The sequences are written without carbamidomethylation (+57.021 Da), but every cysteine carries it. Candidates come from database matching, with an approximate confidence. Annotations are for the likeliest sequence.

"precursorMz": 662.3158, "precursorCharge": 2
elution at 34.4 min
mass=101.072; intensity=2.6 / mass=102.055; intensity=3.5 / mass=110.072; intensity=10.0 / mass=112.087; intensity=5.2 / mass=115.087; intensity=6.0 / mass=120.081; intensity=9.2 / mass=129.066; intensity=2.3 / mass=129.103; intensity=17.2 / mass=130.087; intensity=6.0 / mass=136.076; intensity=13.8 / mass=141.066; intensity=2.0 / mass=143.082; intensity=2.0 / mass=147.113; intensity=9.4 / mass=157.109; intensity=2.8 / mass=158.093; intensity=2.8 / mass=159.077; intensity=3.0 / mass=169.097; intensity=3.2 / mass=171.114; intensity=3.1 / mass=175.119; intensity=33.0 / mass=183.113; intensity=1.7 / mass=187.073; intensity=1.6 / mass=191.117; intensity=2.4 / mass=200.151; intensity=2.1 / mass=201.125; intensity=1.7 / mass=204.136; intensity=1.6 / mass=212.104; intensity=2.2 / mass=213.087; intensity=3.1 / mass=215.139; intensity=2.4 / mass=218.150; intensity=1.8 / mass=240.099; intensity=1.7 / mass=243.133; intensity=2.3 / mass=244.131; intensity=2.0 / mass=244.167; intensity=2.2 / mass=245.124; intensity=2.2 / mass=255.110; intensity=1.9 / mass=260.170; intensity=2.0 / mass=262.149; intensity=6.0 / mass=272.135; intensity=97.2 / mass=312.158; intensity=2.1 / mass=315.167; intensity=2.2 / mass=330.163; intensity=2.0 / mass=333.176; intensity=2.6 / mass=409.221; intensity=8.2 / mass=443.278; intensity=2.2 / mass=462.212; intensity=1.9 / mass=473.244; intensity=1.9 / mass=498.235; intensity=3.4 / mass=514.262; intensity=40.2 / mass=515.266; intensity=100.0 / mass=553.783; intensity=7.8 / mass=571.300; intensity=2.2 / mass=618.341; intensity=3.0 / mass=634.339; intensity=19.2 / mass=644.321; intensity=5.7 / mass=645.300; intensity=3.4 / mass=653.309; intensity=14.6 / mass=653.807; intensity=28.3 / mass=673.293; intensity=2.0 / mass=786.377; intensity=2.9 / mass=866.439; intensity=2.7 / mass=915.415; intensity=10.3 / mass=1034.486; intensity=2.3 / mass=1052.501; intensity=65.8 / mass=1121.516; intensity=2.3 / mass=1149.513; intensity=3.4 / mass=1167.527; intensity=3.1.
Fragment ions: b2 (272.135), y10 (1052.501), y1 (175.119), prec-NH3²⁺ (653.807), prec-H2O²⁺ (653.309), b9 (915.415), imm(F) (120.081), y3 (409.221), y2 (262.149), imm(R-NH3) (112.087), imm(E) (102.055), y9²⁺ (498.235), a7 (645.300), b11 (1149.513), y11 (1167.527), internal SA (159.077), b8 (786.377), y1-H2O (157.109), y1-NH3 (158.093), y8 (866.439), internal IE-CO (215.139), y10-H2O (1034.486), internal IE (243.133), a11 (1121.516), y2-NH3 (245.124), b7 (673.293), internal SA-H2O (141.066), b2-NH3 (255.110), internal GE (187.073)
ID: RDGEGSAIEFSR
Conf.: 99%
Calculated mass: 1322.6215 Da
Matched intensity: 53%
Bonds covered: 9 of 11
Residues whose order the peaks leave open: G5-A7

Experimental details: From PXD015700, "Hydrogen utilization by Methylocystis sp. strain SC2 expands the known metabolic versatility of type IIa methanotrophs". This sample is of Methylocystis hydrogenophila origin. Recorded for this sample: strain: SC2; material: cells. Proteins were proteolysed with trypsin. MS instrument: Q Exactive.